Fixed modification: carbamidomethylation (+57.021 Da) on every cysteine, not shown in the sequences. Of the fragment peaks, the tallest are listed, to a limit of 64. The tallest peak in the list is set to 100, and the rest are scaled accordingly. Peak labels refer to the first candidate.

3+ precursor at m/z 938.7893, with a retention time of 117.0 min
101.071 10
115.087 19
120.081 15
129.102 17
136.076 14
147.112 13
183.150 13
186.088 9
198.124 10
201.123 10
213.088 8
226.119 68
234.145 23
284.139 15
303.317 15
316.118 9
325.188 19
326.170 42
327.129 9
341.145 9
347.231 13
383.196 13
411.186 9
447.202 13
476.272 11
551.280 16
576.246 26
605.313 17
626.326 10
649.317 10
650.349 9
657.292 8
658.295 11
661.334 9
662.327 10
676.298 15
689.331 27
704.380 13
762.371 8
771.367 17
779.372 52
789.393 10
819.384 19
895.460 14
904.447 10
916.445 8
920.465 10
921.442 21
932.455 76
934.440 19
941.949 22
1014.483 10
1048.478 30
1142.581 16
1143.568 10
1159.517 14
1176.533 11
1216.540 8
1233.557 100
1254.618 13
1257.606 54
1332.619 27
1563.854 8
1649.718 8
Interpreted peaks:
1233.557  y11
932.455  b7
226.119  b2-H2O
1257.606  b10
779.372  y14++
326.170  PLD internal
1048.478  y9
1332.619  y12
689.331  PWYEI internal
576.246  PWYE internal
234.145  y2
941.949  y17++
325.188  PQV internal
934.440  y8
129.102  y1-H2O
605.313  y5
1142.581  b9
551.280  PLDPQ internal
284.139  PW internal
136.076  Imm-Y
1159.517  y10-NH3
447.202  PWY internal
704.380  y6
347.231  y3
147.112  y1
658.295  y12-NH3++
1176.533  y10
476.272  y4
101.071  Imm-Q
201.123  LS internal
650.349  PLDPQV internal
186.088  GQ internal
341.145  DPQ internal
1216.540  y11-NH3
213.088  DP internal
Ranked matches:
- DKPWYEIPLDPQVGQNDDVEELSK 0.99
Mods: none; Theoretical neutral mass: 2813.3396 Da; Precursor mass error: +2.3 ppm; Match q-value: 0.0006; Measured neutral mass: 2813.346 Da; Peptide ends: one end was not made by the enzyme

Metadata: Cleavage enzyme: trypsin. Method used for fragmentation: HCD.